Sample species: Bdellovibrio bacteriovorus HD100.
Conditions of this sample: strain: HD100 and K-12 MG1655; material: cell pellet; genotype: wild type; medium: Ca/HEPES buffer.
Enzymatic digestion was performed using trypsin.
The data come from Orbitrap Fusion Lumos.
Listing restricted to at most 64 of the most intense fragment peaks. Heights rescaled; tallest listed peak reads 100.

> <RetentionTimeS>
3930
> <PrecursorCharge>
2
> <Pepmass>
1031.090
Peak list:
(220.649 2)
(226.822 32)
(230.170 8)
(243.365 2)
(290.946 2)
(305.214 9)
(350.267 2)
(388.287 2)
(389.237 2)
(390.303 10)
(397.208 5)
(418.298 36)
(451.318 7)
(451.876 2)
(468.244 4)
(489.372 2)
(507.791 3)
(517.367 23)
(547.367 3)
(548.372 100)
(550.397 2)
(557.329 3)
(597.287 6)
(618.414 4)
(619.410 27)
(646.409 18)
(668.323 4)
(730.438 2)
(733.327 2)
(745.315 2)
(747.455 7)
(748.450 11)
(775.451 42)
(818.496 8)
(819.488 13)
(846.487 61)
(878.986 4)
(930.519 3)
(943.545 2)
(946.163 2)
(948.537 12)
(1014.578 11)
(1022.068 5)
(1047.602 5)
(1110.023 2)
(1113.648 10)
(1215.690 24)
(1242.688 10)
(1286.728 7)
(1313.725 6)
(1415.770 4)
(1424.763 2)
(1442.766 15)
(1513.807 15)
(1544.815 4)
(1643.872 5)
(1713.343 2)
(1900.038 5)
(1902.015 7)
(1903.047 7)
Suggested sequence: [TMTpro]-LVEEAPAVEAEAPK[TMTpro] - very high, 99%
Protein match: Uncharacterized protein (Bd0952, Q6MPA7); Position in protein: 110-123; Measured neutral mass: 2060.165 Da
What each peak is: whole tag = 305.214, a1 = 390.303, int PAVE = 397.208, b1 = 418.298, y1 = 451.318, int PAVEA = 468.244, a2 = 489.372, b2 = 517.367, y2 = 548.372, int PAVEAE = 597.287, a3 = 618.414, y3 = 619.410, b3 = 646.409, y4-H2O = 730.438, a4 = 747.455, y4 = 748.450, b4 = 775.451, a5 = 818.496, y5 = 819.488, b5 = 846.487, y6-H2O = 930.519, b6 = 943.545, y6 = 948.537, b7 = 1014.578, y7 = 1047.602, b8 = 1113.648, y9 = 1215.690, b9 = 1242.688, y10 = 1286.728, b10 = 1313.725, y11 = 1415.770, b11-H2O = 1424.763, b11 = 1442.766, b12 = 1513.807, y12 = 1544.815, y13 = 1643.872